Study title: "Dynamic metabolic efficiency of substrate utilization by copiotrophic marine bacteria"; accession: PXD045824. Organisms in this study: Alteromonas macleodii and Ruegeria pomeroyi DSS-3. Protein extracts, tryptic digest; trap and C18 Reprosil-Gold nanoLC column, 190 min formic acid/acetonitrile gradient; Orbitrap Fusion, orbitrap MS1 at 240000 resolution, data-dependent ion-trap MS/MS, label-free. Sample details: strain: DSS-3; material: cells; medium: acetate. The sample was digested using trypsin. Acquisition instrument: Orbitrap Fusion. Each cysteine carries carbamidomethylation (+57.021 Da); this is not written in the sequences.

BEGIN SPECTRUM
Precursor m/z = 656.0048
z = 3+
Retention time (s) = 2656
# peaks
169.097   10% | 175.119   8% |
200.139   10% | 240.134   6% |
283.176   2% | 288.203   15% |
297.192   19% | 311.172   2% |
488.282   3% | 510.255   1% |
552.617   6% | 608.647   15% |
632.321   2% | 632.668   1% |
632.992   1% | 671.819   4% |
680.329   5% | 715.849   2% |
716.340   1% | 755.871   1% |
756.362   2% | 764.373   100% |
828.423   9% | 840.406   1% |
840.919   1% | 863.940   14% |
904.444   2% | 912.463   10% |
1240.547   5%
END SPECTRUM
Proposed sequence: AAPAKPAPSRDEASEAEIR
Confidence: firm, 99%
Modified residues: none
Molecular formula: C82H136N26O30
Precursor mass error: +0.5 ppm
Intensity explained: 91%
Bond coverage: 11 of 18
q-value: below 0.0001
Organism: Ruegeria pomeroyi
Neutral mass: 1964.993 Da
What each peak is: 764.37 is y14++ | 297.19 is internal PAK | 288.20 is y2 | 608.65 is y17+++ | 863.94 is y16++ | 169.10 is internal AP | 200.14 is internal AK | 912.46 is y17++ | 828.42 is y15++ | 175.12 is y1 | 240.13 is b3 | 680.33 is y12++ | 671.82 is y12-NH3++ | 488.28 is y4 | 715.85 is y13++ | 632.32 is y18+++ | 904.44 is y8 | 283.18 is a4 | 311.17 is b4